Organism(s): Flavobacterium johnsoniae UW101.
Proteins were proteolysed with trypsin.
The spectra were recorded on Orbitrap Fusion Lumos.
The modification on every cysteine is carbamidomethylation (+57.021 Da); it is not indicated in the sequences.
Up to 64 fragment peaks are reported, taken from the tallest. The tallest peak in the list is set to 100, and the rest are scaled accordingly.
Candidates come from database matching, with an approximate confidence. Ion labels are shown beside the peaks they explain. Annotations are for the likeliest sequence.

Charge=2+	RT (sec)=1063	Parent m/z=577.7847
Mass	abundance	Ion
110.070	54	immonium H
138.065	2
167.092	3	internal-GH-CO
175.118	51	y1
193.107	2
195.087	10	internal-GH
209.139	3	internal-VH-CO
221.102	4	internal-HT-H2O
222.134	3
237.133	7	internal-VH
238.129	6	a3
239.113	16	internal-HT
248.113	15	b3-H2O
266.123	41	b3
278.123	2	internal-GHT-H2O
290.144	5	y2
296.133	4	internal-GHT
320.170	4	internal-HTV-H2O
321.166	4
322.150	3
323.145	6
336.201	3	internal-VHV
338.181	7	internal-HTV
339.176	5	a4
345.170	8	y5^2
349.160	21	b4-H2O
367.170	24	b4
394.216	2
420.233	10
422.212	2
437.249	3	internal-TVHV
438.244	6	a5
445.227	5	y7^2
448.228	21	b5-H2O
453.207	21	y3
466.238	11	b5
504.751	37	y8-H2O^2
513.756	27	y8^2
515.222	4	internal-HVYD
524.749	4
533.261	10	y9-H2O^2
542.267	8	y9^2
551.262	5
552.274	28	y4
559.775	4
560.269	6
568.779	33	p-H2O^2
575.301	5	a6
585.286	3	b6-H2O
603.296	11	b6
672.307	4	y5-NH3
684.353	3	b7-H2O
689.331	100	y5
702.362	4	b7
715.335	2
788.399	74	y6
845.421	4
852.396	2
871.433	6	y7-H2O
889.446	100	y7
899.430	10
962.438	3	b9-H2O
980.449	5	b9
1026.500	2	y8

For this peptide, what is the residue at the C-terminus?
Arginine, symbol R.

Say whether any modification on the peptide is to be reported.
No.

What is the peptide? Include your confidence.
AGHTVHVYDR [confident]

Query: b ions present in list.
b3, b4, b5, b6, b7 and b9.

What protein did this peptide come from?
Kynurenine 3-monooxygenase (kmo, A5FMP6), residues 26 to 35.